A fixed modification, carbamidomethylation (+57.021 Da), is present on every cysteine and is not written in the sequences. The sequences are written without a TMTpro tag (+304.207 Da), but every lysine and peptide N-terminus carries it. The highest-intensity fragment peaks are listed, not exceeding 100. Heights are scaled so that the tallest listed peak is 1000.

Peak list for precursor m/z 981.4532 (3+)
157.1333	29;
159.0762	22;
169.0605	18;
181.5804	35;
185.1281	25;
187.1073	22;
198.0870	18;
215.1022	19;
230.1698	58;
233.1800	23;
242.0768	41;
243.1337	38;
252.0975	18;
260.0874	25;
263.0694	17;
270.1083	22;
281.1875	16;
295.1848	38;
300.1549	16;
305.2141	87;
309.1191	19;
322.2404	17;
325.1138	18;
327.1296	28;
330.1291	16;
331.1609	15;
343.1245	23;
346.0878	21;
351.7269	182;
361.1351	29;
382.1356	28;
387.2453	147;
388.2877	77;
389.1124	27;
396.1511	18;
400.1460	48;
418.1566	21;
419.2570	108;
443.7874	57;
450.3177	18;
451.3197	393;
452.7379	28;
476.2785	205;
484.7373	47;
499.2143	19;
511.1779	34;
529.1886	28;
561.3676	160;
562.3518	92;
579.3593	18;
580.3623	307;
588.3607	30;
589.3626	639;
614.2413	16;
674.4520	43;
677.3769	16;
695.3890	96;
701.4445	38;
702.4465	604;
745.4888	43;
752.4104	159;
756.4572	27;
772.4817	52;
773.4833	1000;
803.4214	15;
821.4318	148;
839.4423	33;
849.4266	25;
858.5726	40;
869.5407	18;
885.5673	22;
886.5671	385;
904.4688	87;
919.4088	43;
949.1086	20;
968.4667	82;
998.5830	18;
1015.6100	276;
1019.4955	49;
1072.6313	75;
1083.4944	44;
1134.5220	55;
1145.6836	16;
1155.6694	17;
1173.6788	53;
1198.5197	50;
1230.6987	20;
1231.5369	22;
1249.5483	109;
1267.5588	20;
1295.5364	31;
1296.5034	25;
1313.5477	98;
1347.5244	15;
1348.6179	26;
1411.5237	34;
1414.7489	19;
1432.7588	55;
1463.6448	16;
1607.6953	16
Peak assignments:
157.1333 int. LA-CO
159.0762 int. GT
185.1281 int. LA
187.1073 int. DV-CO
215.1022 int. DV
242.0768 int. GSD-H2O
243.1337 int. IE
260.0874 int. GSD
263.0694 int. DM(ox)
300.1549 int. IEG
305.2141 cleaved tag
330.1291 int. DVD
346.0878 int. DDD
361.1351 int. TGSD
419.2570 b1
451.3197 y1
476.2785 b2
484.7373 y6-H3PO4 2+
561.3676 a3
562.3518 y2-H2O
580.3623 y2
589.3626 b3
674.4520 a4
677.3769 y3-H2O
695.3890 y3
702.4465 b4
745.4888 a5
752.4104 y4
756.4572 b5-NH3
773.4833 b5
821.4318 y5-H3PO4
858.5726 a6
869.5407 b6-NH3
886.5671 b6
919.4088 y5
968.4667 y6-H3PO4
998.5830 b7-NH3
1015.6100 b7
1072.6313 b8
1083.4944 y7-H3PO4
1145.6836 a9
1155.6694 b9-H2O
1173.6788 b9
1198.5197 y8-H3PO4
1230.6987 b10
1296.5034 y8
1313.5477 y9-H3PO4
1347.5244 y9-CH4SO
1411.5237 y9
1414.7489 b12-H2O
1432.7588 b12
Best match: NGILAIEGTGSDVDDDM(ox)S(ph)GDEK 99%
Elemental formula: C105[13C]14H195N26[15N]4O51PS; Calculated mass: 2941.3397 Da; Intensity explained: 77%; Bond coverage: 18 of 21; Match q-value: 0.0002; Protein match: Ubiquitin carboxyl-terminal hydrolase 9X (Usp9x, P70398); Taxon: Mus musculus; Precursor neutral mass: 2941.338 Da; Residues the ladder does not order: S11-D12, D15-M17

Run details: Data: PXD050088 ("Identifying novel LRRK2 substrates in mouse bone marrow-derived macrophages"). This sample is of Mus musculus origin. The sample: material: bone marrow-derived macrophages. Proteins were proteolysed with trypsin. Note that the data were acquired on Orbitrap Eclipse with HCD fragmentation.